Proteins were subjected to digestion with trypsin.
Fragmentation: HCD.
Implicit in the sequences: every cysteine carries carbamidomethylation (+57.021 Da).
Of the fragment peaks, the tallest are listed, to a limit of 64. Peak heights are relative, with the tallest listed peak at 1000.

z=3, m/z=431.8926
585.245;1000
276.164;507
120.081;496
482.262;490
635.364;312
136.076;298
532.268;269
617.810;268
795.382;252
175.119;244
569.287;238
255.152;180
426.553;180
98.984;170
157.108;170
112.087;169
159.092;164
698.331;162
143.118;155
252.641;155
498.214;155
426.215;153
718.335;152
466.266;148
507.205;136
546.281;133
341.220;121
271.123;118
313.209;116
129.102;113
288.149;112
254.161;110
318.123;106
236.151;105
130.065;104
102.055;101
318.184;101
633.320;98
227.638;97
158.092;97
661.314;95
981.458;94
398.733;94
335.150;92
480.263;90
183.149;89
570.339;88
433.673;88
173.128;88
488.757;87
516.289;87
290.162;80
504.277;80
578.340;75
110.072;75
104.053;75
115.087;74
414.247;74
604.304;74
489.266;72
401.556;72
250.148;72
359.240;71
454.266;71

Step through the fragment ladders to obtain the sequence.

Precursor m/z = 431.8926, charge = 3+, neutral mass = 1292.656 Da.

y-ion ladder, read starting at the C-terminus, from H2O plus a proton (19.018):
y1 175.119: +156.101 = R
y2 335.150: +160.031 = C(+57.02)
y3 498.214: +163.064 = Y
y4 585.245: +87.031 = S
y5 698.331: +113.086 = L/I
y6 795.382: +97.051 = P
y7 981.458: +186.076 = W
What remains between the final y ion and the whole peptide (MH+)? 312.21 = tentatively R + R

Sequence with mass gaps: <gap 312.21>WPLSYCR. Any L could be I.

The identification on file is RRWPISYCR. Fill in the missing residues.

- RR: calculated 312.202, observed 312.21
The peptide's calculated mass is 1292.656 Da.

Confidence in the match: very strong, 99%
Annotation: 585.245 y4, 482.262 b3-NH3, 136.076 imm Y, 795.382 y6, 175.119 y1, 569.287 y8 2+, 426.553 precursor-NH3 3+ M+1, 157.108 b2 2+, 112.087 imm R-NH3, 159.092 imm W, 698.331 y5, 498.214 y3, 426.215 precursor-NH3 3+, 313.209 b2, 318.123 y2-NH3, 158.092 y1-NH3, 981.458 y7, 398.733 b6 2+, 335.150 y2, 480.263 b7 2+, 290.162 b4-NH3 2+, 250.148 b3 2+